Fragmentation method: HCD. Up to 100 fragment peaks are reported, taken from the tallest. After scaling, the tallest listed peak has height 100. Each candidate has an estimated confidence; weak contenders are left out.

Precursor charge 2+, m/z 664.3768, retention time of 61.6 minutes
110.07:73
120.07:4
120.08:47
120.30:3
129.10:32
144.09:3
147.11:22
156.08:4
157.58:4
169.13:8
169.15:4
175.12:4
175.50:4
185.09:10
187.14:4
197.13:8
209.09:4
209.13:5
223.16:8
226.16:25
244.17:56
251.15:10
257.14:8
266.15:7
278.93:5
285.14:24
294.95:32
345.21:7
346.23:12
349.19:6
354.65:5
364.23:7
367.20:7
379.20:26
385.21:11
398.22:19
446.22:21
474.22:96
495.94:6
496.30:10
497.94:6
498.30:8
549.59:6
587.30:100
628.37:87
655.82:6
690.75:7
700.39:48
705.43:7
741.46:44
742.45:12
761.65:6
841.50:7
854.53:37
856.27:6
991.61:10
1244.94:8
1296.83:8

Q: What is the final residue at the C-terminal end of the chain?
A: Lysine, i.e. K.

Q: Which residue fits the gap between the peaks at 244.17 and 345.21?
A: The residue mass of threonine (T) is 101.05, which matches the gap of 101.04.

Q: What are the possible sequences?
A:
  (ac)-FFHLIPVSTPK	confident, 99%

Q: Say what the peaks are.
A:
* 147.11 = y1
* 244.17 = y2
* 345.21 = y3
* 628.37 = y6
* 854.53 = y8
* 496.30 = y9^2
* 474.22 = b3
* 587.30 = b4
* 700.39 = b5
* 129.10 = y1-18
* 226.16 = y2-18
* 446.22 = a3
* 169.13 = int PV-28
* 197.13 = int PV
* 223.16 = int HL-28
* 251.15 = int HL
* 257.14 = int FH-28
* 285.14 = int FH
* 385.21 = int PVST
* 398.22 = int FHL
* 110.07 = imm(H)
* 120.08 = imm(F)